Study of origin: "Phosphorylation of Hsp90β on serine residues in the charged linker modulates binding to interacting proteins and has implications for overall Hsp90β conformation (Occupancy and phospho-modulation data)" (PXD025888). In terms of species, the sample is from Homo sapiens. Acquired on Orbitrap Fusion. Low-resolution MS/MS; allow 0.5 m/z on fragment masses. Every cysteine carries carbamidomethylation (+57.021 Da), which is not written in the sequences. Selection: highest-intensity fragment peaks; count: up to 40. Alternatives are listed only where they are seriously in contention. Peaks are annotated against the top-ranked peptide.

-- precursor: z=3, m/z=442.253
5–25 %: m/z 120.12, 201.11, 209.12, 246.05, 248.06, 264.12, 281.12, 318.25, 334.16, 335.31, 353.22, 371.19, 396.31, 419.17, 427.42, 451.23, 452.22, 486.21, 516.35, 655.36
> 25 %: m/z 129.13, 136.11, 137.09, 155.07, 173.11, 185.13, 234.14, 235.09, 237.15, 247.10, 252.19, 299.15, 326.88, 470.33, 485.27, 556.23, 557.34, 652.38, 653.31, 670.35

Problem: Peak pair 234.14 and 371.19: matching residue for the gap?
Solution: Delta = 137.05; match: histidine (H) (residue mass 137.06).

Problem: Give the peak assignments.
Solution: 185.13: y1, 299.15: y2, 485.27: y4, 556.23: y5, 655.36: y6, 234.14: b2, 371.19: b3, 470.33: b4, 670.35: b6, 353.22: b3-H2O, 452.22: b4-H2O, 652.38: b6-H2O, 326.88: b6-H2O++, 281.12: y2-H2O or b8+++, 486.21: y4 13C, 557.34: y5 13C

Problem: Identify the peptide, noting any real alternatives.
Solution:
  K[Label:13C(6)15N(2)]PHVVTVAGENR[Label:13C(6)15N(4)] (confidence 0.99)

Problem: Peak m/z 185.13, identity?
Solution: The peak at m/z 185.13 is the ion y1, which here means the last residue (R), charge 1+.

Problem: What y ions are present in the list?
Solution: y1, y2, y4, y5 and y6.

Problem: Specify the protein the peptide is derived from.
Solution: Transcription elongation factor SPT6 (SUPT6H, Q7KZ85), residues 844 to 855.

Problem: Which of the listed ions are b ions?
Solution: b2, b3, b4 and b6.